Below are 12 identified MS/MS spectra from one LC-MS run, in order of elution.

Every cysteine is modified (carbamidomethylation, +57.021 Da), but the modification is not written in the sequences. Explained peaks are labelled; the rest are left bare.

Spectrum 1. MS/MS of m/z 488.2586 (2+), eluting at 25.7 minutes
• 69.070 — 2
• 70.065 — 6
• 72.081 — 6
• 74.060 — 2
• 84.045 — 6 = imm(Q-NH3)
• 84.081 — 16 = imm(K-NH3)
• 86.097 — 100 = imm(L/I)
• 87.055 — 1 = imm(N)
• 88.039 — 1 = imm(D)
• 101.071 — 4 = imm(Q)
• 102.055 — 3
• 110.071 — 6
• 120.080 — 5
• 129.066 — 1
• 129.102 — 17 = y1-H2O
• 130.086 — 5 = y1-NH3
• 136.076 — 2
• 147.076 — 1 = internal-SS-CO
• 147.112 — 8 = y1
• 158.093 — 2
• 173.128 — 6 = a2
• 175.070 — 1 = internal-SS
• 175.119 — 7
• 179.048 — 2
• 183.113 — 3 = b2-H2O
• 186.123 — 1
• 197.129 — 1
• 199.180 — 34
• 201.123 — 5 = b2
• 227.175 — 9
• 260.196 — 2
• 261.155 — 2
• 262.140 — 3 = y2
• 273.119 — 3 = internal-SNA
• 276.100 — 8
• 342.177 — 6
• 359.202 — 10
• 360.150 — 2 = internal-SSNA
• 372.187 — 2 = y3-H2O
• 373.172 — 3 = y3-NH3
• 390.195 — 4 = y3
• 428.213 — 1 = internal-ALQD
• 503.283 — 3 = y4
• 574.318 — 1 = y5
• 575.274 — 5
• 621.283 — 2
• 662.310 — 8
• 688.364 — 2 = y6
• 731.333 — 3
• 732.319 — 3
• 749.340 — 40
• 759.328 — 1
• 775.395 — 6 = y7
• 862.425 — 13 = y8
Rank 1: ISSNALQDK
ID confidence: 99%
Modified residues: none | Monoisotopic mass: 974.5033 Da | Order taken from the database: none

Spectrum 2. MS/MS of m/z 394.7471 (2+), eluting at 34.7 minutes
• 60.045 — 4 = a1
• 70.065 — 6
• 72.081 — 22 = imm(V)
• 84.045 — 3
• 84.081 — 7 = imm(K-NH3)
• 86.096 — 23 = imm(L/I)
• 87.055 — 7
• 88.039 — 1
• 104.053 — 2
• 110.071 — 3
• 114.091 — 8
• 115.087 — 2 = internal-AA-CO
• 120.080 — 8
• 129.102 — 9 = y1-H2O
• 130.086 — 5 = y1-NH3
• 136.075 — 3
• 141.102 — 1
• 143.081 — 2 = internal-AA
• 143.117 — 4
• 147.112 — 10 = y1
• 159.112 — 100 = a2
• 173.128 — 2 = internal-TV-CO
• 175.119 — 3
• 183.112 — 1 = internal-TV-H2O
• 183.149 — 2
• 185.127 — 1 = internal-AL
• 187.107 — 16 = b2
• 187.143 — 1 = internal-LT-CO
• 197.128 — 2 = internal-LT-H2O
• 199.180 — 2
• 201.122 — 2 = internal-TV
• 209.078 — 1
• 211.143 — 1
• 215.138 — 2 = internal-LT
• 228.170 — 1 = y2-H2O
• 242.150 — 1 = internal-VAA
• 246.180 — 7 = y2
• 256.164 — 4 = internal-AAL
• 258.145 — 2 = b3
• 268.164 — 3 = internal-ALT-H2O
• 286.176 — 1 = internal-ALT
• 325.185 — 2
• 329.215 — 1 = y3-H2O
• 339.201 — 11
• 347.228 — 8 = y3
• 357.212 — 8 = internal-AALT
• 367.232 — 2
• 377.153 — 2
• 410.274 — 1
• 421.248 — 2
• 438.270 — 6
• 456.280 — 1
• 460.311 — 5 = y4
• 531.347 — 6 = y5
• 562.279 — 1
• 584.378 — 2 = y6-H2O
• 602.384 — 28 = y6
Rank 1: SVAALTVK
ID confidence: 99%
Modified residues: none | Monoisotopic mass: 787.4804 Da | Organism: Mytilus edulis | Order taken from the database: S1-V2

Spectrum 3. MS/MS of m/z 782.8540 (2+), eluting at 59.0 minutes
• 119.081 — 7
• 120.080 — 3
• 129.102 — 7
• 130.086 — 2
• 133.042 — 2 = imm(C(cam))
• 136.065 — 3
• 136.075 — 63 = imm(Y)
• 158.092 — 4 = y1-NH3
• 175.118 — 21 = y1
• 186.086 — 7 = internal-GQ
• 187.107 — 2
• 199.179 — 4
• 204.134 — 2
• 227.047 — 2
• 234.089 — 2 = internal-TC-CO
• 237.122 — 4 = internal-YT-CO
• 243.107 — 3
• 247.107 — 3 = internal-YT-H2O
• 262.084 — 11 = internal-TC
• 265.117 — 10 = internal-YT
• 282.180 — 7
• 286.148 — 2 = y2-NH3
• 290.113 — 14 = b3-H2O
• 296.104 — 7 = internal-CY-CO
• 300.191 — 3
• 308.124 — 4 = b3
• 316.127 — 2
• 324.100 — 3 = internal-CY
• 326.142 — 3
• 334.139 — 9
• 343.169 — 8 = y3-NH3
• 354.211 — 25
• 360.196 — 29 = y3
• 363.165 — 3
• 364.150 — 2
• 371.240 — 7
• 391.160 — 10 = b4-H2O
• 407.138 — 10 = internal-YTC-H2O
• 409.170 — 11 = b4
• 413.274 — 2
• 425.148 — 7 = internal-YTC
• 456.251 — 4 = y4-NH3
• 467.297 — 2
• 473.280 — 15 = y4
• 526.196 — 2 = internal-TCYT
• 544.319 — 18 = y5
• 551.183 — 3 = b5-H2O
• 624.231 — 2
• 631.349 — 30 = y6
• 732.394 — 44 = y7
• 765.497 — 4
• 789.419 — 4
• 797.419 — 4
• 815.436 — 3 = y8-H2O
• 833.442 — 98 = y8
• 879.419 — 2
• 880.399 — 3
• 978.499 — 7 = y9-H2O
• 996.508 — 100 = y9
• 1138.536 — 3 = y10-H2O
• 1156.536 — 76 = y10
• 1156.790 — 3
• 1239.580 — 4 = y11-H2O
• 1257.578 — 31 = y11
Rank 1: GSYTCYTTSAIGQR
ID confidence: 99%
Modified residues: only the fixed ones | Monoisotopic mass: 1563.6988 Da | Organism: Mytilus edulis | Order taken from the database: G1-Y3, G12-Q13

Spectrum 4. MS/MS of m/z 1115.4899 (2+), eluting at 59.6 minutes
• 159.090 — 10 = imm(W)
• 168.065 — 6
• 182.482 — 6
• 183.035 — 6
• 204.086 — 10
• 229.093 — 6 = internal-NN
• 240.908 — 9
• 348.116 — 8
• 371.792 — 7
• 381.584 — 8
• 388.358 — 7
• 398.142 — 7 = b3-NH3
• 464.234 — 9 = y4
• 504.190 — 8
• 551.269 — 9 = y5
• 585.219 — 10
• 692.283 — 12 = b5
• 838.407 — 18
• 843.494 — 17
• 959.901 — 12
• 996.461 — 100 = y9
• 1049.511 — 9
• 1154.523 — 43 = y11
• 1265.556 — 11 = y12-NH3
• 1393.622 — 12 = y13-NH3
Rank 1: WNNNYQQQGTPSNFSSTEK
ID confidence: 90%
Modified residues: none | Monoisotopic mass: 2228.9723 Da | Order taken from the database: W1-Y5, G9-T10, P11-F14, S16-K19

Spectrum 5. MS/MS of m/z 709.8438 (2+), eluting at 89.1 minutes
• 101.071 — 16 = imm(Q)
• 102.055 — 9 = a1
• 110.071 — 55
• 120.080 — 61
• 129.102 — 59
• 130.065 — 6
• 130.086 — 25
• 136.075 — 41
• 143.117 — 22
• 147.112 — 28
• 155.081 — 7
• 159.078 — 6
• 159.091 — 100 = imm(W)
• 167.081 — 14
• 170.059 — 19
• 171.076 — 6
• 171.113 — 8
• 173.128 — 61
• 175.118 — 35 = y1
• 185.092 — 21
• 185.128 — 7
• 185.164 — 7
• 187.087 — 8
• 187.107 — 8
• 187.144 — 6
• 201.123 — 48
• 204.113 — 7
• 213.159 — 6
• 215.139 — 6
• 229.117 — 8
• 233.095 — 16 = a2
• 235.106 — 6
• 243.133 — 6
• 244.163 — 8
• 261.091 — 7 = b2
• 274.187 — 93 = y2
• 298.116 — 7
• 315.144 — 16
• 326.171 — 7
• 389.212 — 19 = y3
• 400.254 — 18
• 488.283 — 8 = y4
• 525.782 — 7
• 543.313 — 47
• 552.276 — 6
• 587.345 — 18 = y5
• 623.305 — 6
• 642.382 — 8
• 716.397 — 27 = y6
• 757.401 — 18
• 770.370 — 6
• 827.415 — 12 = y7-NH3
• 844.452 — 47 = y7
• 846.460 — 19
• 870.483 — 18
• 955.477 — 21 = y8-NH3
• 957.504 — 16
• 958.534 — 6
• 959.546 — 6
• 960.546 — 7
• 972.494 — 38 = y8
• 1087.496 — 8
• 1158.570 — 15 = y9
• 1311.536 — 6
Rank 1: EMWQQEVVDVR
ID confidence: 99%
Modified residues: none | Monoisotopic mass: 1417.6660 Da | Organism: Mytilus edulis | Order taken from the database: E1-M2

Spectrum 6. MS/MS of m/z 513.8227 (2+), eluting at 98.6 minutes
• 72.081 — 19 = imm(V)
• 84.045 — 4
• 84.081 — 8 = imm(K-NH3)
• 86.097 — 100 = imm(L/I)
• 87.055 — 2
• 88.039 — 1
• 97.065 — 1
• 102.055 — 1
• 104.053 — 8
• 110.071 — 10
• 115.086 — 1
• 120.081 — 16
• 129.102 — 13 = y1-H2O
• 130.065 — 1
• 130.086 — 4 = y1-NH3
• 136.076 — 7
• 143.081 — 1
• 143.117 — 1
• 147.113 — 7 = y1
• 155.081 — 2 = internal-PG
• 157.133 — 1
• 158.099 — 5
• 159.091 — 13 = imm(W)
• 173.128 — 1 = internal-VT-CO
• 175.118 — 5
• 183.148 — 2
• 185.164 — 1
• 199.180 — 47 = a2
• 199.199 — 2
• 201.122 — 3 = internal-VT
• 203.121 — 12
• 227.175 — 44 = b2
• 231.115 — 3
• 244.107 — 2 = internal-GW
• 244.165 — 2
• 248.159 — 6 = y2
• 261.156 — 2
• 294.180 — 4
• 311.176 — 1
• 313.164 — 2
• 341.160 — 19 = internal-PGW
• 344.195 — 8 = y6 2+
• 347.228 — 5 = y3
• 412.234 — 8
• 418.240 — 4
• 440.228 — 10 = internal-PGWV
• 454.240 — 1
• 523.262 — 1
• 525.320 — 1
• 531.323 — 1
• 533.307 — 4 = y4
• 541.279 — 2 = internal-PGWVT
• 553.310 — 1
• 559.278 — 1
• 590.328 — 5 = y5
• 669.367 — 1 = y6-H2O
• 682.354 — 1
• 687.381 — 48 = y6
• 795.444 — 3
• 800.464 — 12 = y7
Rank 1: ILIPGWVTK
ID confidence: 99%
Modified residues: none | Monoisotopic mass: 1025.6274 Da | Organism: Mytilus edulis | Order taken from the database: none

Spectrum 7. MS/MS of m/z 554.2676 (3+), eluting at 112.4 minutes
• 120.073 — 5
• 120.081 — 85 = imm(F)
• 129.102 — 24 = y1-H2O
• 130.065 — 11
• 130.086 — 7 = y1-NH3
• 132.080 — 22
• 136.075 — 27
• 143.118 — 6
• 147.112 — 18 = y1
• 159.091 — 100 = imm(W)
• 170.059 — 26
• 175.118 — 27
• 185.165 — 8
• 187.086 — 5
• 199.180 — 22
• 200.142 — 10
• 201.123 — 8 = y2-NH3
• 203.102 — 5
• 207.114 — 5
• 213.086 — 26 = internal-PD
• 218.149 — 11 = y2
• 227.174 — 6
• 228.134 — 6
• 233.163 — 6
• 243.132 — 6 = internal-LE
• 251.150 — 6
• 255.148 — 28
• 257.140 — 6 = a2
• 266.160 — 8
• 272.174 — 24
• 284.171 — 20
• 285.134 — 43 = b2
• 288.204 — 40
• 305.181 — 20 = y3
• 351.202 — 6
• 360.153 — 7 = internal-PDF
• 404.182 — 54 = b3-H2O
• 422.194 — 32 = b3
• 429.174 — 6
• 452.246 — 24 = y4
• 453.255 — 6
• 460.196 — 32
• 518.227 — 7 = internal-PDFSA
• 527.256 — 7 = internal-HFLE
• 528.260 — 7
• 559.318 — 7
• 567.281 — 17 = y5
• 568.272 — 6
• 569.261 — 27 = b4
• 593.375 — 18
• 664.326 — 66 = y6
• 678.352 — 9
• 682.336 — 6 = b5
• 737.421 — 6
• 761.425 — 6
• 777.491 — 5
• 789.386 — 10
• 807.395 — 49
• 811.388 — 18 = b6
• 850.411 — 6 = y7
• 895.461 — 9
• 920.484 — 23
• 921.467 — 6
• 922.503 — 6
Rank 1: HFHFLEWPDFSAK
ID confidence: 99%
Modified residues: none | Monoisotopic mass: 1659.7834 Da | Order taken from the database: H1-F2

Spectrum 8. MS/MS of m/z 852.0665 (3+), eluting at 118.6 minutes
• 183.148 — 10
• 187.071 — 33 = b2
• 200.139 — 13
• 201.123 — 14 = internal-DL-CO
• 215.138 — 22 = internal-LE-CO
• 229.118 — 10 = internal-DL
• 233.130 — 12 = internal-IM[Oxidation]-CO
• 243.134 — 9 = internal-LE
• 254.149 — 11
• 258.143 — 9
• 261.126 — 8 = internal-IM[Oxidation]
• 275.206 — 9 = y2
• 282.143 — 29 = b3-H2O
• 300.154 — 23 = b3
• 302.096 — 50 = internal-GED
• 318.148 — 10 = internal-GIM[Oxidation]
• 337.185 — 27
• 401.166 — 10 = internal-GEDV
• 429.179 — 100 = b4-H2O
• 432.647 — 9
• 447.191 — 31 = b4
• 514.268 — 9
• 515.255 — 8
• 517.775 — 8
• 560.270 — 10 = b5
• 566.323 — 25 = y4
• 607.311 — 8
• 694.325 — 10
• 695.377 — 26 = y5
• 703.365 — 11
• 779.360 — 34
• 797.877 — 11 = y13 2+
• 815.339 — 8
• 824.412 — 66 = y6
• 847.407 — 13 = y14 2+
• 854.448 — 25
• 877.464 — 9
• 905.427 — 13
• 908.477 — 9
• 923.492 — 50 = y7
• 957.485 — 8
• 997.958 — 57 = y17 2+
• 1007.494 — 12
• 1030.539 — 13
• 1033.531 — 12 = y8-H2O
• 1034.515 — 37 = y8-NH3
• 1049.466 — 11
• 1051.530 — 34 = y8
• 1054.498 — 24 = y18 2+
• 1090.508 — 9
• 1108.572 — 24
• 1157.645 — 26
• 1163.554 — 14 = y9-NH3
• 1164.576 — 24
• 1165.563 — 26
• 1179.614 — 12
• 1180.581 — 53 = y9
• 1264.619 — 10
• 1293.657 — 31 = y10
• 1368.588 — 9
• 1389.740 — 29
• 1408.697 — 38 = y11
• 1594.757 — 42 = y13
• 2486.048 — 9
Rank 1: EGIM[Oxidation]IGEDVGEDLEQVEEYQKK
ID confidence: 99%
Modified residues: oxidation on M4 | Monoisotopic mass: 2553.1792 Da | Organism: Mytilus edulis | Order taken from the database: E1-G2, G6-D8, G10-E11, Y19-Q20

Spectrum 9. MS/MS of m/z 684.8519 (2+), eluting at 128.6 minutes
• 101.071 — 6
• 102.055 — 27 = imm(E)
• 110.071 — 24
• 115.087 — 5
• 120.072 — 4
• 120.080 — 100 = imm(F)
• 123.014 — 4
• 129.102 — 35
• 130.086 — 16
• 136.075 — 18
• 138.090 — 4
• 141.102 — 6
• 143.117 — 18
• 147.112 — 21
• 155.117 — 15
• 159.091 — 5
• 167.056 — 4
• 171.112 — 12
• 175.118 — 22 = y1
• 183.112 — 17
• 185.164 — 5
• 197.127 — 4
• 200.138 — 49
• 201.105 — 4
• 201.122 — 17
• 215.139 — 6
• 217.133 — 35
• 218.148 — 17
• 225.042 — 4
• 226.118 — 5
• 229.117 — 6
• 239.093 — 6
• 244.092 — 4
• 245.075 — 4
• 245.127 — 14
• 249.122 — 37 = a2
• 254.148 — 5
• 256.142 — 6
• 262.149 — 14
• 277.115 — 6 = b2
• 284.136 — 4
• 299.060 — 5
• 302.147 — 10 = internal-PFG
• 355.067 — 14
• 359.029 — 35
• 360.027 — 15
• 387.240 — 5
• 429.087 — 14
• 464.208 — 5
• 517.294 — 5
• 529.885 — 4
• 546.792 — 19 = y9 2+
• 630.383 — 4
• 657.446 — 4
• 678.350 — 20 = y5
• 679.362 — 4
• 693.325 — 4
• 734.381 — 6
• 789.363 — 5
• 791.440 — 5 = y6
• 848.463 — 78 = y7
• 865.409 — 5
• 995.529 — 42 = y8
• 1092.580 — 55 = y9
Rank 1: FEPFGINEFLR
ID confidence: 99%
Modified residues: none | Monoisotopic mass: 1367.6874 Da | Order taken from the database: F1-E2, N7-L10

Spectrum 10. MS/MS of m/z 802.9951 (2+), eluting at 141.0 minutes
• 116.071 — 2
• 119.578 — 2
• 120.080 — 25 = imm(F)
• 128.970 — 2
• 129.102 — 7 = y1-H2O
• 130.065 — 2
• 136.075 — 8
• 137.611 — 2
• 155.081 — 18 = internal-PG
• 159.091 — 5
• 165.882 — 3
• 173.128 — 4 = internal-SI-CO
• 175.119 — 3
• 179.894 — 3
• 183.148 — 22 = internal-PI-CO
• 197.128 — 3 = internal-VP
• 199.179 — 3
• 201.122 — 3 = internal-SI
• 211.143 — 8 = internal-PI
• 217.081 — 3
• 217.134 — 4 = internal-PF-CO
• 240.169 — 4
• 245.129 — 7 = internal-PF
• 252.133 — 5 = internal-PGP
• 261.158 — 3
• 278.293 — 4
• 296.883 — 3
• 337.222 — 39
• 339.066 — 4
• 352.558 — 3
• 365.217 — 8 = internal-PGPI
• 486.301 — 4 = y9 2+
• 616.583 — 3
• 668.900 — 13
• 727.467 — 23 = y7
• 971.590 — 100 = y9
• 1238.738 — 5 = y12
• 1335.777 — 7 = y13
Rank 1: LGVPGPIPFPILGSIK
ID confidence: 90%
Modified residues: none | Monoisotopic mass: 1603.9702 Da | Order taken from the database: L1-V3, G5-I7, P8-F9, P10-K16

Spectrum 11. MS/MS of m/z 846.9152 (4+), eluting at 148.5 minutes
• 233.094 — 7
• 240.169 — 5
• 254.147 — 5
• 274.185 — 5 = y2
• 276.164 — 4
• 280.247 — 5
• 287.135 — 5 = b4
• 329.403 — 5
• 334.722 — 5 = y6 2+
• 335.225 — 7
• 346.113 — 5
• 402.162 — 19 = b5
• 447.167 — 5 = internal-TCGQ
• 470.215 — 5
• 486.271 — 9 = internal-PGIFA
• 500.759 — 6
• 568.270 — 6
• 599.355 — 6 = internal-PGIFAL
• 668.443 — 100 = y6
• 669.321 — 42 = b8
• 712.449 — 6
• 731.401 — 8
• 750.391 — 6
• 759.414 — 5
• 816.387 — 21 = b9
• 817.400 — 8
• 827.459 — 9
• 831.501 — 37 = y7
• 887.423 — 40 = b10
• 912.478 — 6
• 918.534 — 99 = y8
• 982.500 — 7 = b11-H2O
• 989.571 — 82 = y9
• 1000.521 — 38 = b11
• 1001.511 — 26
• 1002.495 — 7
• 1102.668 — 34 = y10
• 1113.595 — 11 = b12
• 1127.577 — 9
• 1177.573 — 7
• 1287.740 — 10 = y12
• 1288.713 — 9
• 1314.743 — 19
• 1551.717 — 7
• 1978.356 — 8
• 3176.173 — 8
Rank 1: TGGADPGIFALLACGTCSSTCGQLASYPLALVR
ID confidence: 90%
Modified residues: only the fixed ones | Monoisotopic mass: 3383.6312 Da | Organism: Mytilus edulis | Order taken from the database: T1-A4, P6-I8, A13-C21, G22-Q23, P28-L31, V32-R33

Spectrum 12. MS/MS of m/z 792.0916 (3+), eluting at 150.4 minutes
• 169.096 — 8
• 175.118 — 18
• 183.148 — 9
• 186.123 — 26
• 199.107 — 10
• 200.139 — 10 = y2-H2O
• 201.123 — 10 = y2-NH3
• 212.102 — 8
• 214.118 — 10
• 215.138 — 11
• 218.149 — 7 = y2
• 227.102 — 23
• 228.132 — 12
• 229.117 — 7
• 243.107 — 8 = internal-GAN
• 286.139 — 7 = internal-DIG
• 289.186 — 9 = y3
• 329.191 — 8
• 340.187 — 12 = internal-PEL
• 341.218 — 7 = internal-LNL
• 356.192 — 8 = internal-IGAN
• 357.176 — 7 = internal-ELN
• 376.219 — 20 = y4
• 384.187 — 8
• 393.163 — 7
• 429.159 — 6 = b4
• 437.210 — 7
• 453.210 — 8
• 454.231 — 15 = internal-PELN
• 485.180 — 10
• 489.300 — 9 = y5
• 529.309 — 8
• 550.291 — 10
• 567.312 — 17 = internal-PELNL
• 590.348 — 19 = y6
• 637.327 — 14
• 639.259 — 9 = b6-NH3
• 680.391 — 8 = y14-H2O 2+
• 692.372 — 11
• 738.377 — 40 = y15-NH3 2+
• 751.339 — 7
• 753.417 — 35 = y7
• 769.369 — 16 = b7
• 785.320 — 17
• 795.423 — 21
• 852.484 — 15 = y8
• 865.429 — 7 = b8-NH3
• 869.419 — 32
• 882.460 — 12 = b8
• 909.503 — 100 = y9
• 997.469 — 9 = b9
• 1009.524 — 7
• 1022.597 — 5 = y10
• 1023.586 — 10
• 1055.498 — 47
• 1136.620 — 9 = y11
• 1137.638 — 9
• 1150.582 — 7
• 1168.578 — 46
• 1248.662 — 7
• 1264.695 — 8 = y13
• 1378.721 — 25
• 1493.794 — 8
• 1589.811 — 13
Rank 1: SDPELNLIDIGANIGVYTLSAAK
ID confidence: 99%
Modified residues: none | Monoisotopic mass: 2373.2428 Da | Organism: Mytilus edulis | Order taken from the database: S1-E4, L5-L7, G11-A12, A22-K23

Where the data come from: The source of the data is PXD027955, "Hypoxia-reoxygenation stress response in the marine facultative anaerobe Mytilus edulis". Organism of origin: Mytilus edulis. Sample conditions: material: digestive gland mitochondria; extract: phosphoprotein enrichment; treatment: hypoxia-reoxygenation (10 min anoxia, 15 min reoxygenation). Cleaved with trypsin. Run on Q Exactive.